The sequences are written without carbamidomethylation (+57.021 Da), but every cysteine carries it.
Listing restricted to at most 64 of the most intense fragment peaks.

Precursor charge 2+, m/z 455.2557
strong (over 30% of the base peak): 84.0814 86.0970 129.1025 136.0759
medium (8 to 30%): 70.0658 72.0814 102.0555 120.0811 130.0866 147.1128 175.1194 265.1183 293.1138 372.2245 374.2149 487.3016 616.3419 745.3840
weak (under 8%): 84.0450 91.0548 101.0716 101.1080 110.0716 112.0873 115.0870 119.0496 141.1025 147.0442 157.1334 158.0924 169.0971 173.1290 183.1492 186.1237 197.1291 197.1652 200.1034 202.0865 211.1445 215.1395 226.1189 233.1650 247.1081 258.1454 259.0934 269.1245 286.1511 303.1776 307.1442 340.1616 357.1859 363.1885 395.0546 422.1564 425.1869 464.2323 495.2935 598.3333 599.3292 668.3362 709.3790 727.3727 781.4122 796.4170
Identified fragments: 84.0450 E-H2O immonium; 84.0814 K-NH3 immonium; 86.0970 L/I immonium; 101.1080 a1; 102.0555 E immonium; 120.0811 F immonium; 129.1025 y1-H2O; 130.0866 y1-NH3; 147.1128 y1; 169.0971 b2-NH3; 186.1237 b2; 258.1454 y2-H2O; 363.1885 y3; 464.2323 y4; 616.3419 b6-H2O; 745.3840 b7-H2O; 781.4122 y7
Sequence: KGFLTSEK [98%]
Formula: C41H68N10O13
Precursor error: +0.1 ppm
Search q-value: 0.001
Taxon: Plasmodium falciparum
Order taken from the database: F3-L4, S6-E7

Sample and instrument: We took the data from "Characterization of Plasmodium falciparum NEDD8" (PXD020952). The sample was prepared from Plasmodium falciparum D10. Conditions of this sample: strain: D10; material: asexual erythrocytic stage parasites (saponin-isolated); treatment: anti-HA immunoprecipitation; medium: RPMI1640-albumax in human erythrocytes; time: asynchronous culture; extract: anti-HA immunoprecipitate, in-gel trypsin digest. The protein sample was treated with trypsin for digestion. Tandem mass spectra were obtained on Q Exactive HF by means of HCD fragmentation.